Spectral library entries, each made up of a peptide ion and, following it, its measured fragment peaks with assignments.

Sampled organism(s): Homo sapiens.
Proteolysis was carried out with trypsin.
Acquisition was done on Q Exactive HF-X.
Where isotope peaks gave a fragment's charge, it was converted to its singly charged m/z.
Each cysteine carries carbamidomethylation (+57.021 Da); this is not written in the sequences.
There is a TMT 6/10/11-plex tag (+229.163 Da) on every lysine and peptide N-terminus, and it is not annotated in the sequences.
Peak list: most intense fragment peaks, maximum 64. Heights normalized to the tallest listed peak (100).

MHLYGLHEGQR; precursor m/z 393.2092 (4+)
101.071 2 imm(Q)
102.055 4 imm(E)
104.053 2 imm(M)
110.071 100 imm(H)
112.087 2 imm(R-NH3)
116.070 3
120.081 5
136.076 27 imm(Y)
143.118 3
158.092 5 y1-NH3
165.511 2
169.061 3
175.119 15 y1
178.053 3
181.013 4
186.087 4 int. GQ
190.019 8
192.516 2
198.087 4
201.521 13
213.731 8
219.995 2
221.092 3 int. YG
223.155 2
230.170 34 intact tag
234.011 3
235.641 17
238.020 3
245.161 8
247.026 96
248.023 12
249.159 4
249.638 7 b2^2
249.988 4
267.109 4 int. HE
273.212 9
308.171 2 int. GLH
333.215 16 a1
334.175 2 int. LYG
352.541 2
360.198 22 y3
361.211 39 b1
365.239 3
376.275 12
443.240 2
470.274 10 a2
471.232 6 y4-H2O
489.241 32 y4
489.359 8
498.269 47 b2
506.272 4
572.970 4
574.968 45
583.359 2 a3
590.279 5
611.353 13 b3
626.300 38 y5
654.342 4
774.415 4 b4
796.405 14 y7
831.437 20 b5
959.468 6 y8
1177.655 5
1178.301 6
Assignment confidence: confident, 99%

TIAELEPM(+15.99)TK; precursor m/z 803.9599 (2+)
101.071 5
110.071 12
112.050 4
133.043 8
136.076 16
138.055 7
168.065 4
171.076 3
173.150 8
175.119 10
175.156 6
179.049 4
188.160 5
199.108 4
204.087 9
214.681 24
226.119 5
230.170 91 intact tag
232.111 4
248.181 6
289.097 5
301.243 4
303.223 5 a1
329.239 3
331.218 17 b1
376.275 31 y1
416.308 4 a2
433.297 8
444.301 12 b2
457.297 4
477.324 6 y2
505.282 7
515.339 10 b3
530.350 40
564.278 4
612.383 3
644.381 20 b4
657.412 39 y4-CH4SO
662.376 3
668.345 21
676.377 5
721.411 13 y4
726.409 5
733.392 5
757.466 11 b5
763.456 6
773.420 3
776.429 5
781.430 18
790.433 9
796.950 4
826.498 5
886.508 11 b6
887.512 13
888.498 4
899.539 3 y6-CH4SO
941.456 9
1069.515 4
1100.619 3
1367.768 5
1387.793 14
1478.805 6
1543.918 100
1607.924 27
Assignment confidence: confident, 99%